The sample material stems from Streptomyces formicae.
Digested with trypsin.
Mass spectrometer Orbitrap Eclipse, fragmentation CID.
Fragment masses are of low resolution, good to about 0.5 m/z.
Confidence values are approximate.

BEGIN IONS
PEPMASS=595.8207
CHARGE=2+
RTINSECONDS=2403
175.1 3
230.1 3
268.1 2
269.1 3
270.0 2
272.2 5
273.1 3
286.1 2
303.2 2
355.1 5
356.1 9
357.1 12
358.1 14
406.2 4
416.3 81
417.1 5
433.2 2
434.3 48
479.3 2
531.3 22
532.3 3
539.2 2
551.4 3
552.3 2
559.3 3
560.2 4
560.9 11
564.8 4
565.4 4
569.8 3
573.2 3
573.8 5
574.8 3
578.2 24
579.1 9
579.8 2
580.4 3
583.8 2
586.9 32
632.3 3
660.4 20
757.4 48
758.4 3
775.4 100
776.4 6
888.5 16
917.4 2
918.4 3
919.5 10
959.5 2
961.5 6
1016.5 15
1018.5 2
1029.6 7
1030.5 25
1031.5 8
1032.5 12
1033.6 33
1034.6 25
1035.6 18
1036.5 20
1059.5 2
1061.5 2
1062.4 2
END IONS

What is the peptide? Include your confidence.
(tmtpro)-EPEDIQR, probability 99%

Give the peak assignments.
175.1	y1
286.1	y2-NH3
303.2	y2
406.2	a1
416.3	y3
417.1	y3 isotope
434.3	b1
531.3	b2 or y4
586.9	precursor-H2O++
632.3	a3
660.4	y5 or b3
757.4	y6
758.4	y6 isotope
775.4	b4
776.4	b4 isotope
888.5	b5
1016.5	b6

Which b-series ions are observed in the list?
b1, b4, b5 and b6.

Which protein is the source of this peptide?
Adenosine deaminase (KY5_4776c, A0A291QE90), residues 75 to 81.

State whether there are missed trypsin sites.
No.

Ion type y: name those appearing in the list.
y1, y2, y3 and y6.